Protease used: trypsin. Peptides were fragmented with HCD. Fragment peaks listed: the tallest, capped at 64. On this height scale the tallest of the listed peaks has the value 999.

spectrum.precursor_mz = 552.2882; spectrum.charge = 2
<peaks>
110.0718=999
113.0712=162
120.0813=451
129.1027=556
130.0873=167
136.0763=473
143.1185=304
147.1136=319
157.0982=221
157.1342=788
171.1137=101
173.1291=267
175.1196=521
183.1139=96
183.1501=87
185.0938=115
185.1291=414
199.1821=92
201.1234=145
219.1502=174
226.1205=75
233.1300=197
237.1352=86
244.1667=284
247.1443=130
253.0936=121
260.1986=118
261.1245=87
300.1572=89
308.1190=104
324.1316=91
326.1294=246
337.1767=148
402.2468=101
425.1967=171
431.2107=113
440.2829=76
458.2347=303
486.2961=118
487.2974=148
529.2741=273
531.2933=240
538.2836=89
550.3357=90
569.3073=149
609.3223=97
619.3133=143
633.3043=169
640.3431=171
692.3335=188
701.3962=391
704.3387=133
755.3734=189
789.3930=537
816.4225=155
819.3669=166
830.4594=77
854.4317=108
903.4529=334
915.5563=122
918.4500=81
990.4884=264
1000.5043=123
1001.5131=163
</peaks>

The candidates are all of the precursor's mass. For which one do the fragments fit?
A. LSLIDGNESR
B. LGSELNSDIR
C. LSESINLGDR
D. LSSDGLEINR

Choice D, LSSDGLEINR.

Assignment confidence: very strong, 99%
Marked peaks: 173.1291 -> a2, 175.1196 -> y1, 183.1139 -> b2-H2O, 201.1234 -> b2, 402.2468 -> y3, 531.2933 -> y4, 701.3962 -> y6, 816.4225 -> y7, 903.4529 -> y8, 990.4884 -> y9